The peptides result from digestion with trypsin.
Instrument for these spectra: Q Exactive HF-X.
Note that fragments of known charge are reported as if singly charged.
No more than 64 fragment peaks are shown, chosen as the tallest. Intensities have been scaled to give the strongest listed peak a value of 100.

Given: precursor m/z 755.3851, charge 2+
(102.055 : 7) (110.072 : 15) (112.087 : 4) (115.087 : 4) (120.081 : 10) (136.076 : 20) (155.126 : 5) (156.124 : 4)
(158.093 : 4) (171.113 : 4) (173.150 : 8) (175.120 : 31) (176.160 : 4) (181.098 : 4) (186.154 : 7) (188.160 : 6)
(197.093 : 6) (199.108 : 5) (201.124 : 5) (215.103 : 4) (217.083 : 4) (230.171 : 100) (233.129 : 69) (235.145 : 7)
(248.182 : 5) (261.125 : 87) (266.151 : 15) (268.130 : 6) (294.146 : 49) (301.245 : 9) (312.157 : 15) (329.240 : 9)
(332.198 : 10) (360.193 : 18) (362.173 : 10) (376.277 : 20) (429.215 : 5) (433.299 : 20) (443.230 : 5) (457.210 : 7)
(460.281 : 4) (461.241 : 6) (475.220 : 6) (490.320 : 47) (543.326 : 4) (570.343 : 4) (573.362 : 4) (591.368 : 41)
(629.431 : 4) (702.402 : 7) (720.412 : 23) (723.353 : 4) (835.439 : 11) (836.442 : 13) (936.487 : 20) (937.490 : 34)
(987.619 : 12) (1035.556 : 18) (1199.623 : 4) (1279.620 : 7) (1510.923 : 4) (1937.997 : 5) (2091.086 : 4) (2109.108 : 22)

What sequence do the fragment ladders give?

Neutral mass 1508.756 Da (precursor m/z 755.3851, 2+).

y ladder, read from the C-terminal end, beginning with water plus a proton (19.018):
y1 376.277: +357.259 = K(+229.16)
y2 433.299: +57.022 = G
y3 490.320: +57.021 = G
y4 591.368: +101.048 = T
y5 720.412: +129.044 = E
y6 835.439: +115.027 = D
y7 936.487: +101.048 = T
y8 1035.556: +99.069 = V
MH+ minus the last y ion: 474.21 = an open gap

b ladder (N-terminus first), start = proton (1.007):
b2 215.103: +214.096 = possibly D + V (order not shown)
b3 312.157: +97.054 = P
b4 475.220: +163.063 = Y

Together the steps give <214.096>PYVTDETGGK[TMT6plex], with each open stretch written as its mass.

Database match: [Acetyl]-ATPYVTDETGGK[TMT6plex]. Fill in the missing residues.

[Acetyl]-AT accounts for the 214.096 gap (calc. 214.095).
Peptide mass: 1508.756 Da (calculated).

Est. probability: 99%
What each peak is: intact tag (230.171) | b3-H2O (294.146) | y3 (490.320) | y4 (591.368) | y5 (720.412) | y2 (433.299) | y7 (936.487) | y1 (376.277) | imm(Y) (136.076) | int. PYV (360.193) | y8 (1035.556) | b3 (312.157) | y6 (835.439) | int. TPY (362.173) | b4-H2O (457.210) | y5-H2O (702.402) | imm(E) (102.055) | b4 (475.220) | b2-H2O (197.093) | int. TPYV (461.241) | b2 (215.103) | y4-H2O (573.362)